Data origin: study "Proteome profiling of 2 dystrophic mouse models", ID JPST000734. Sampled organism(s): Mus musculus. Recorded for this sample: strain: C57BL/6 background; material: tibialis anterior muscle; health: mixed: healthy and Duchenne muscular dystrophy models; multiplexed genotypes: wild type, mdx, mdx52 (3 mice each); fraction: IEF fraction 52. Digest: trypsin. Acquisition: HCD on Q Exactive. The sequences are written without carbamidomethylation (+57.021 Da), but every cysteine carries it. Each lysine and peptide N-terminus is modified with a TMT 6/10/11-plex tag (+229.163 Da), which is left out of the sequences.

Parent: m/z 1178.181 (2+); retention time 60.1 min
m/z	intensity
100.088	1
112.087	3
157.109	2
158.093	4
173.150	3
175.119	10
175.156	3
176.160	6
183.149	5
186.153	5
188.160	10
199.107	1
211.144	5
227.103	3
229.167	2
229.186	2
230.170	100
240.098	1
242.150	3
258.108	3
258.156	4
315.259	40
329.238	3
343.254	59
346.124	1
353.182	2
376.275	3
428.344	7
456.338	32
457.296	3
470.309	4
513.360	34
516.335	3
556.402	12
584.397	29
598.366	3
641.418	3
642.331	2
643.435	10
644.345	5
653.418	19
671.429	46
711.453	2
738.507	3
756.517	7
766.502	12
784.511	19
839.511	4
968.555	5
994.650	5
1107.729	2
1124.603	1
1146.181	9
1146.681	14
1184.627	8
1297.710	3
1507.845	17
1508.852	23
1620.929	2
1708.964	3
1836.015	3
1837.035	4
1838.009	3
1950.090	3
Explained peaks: [(175.119, "y1+ +R"), (343.254, "b1+ +L"), (456.338, "b2+ +L"), (513.360, "b3+ +G"), (584.397, "b4+ +A"), (671.429, "b5+ +S"), (784.511, "b6+ +L"), (994.650, "b8+ +PL"), (1107.729, "b9+ +L"), (157.109, "y1-H2O+"), (158.093, "y1-NH3+"), (258.156, "y2-CH4SO+"), (470.309, "y4-CH4SO+"), (598.366, "y5-CH4SO+"), (711.453, "y6-CH4SO+"), (839.511, "y7-CH4SO+"), (968.555, "y8-CH4SO+"), (1184.627, "y10-CH4SO+"), (1297.710, "y11-CH4SO+"), (1507.845, "y13-CH4SO+"), (1620.929, "y14-CH4SO+"), (1836.015, "y17-CH4SO+"), (653.418, "b5-H2O+"), (766.502, "b6-H2O+"), (315.259, "a1+"), (428.344, "a2+"), (556.402, "a4+"), (643.435, "a5+"), (756.517, "a6+"), (1146.181, "parent-CH4SO++"), (183.149, "int. LP-CO"), (211.144, "int. LP"), (240.098, "int. EQ-H2O"), (242.150, "int. QL"), (258.108, "int. EQ"), (346.124, "int. SEE"), (112.087, "imm. R-NH3"), (230.170, "whole tag"), (1146.681, "parent-CH4SO++ M+1"), (1508.852, "y13-CH4SO+ M+1")]
Candidate sequences:
  LLGASLPLLSEEQLQLVM[Oxidation]R (prob. 99%)
PTMs: oxidation on M18 | Molecular formula: C102[13C]4H184N25[15N]O31S | Theoretical neutral mass: 2354.3446 Da | Share of listed intensity explained: 88% | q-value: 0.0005 | Protein match: Myb-binding protein 1A (Mybbp1a, Q7TPV4) | Measured neutral mass: 2354.347 Da | Order not fixed by the main ion series: P7-L8, S10-M18